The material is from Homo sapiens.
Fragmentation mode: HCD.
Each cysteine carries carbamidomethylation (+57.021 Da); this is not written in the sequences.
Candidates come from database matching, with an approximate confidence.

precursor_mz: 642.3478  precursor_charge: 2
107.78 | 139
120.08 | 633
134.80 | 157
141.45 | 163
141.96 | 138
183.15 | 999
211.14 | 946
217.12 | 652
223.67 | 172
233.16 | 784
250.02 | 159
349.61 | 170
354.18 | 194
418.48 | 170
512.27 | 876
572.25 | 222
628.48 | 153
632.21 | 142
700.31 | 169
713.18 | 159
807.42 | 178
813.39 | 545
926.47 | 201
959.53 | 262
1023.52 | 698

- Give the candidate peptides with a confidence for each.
  LFPLIQAM(+15.99)HPT, probability 0.99

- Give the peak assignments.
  {"120.08": "Imm-F", "183.15": "int(PL-CO)", "211.14": "int(PL)", "217.12": "y2", "233.16": "a2", "354.18": "y3", "512.27": "y9++", "572.25": "y5", "700.31": "y6", "813.39": "y7", "926.47": "y8", "959.53": "y9-CH4SO", "1023.52": "y9"}

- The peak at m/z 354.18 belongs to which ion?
  Assignment for m/z 354.18: y3, i.e. the last 3 residues (HPT), charge 1+.

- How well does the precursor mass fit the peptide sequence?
  Taking 642.3445 as the calculated m/z, the error equals +5.2 ppm.

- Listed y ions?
  y2, y3, y5, y6, y7, y8 and y9.

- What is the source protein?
  Polyadenylate-binding protein 1 (PABPC1, P11940), residues 566 to 576; the same sequence is also encoded elsewhere (other genes: 1).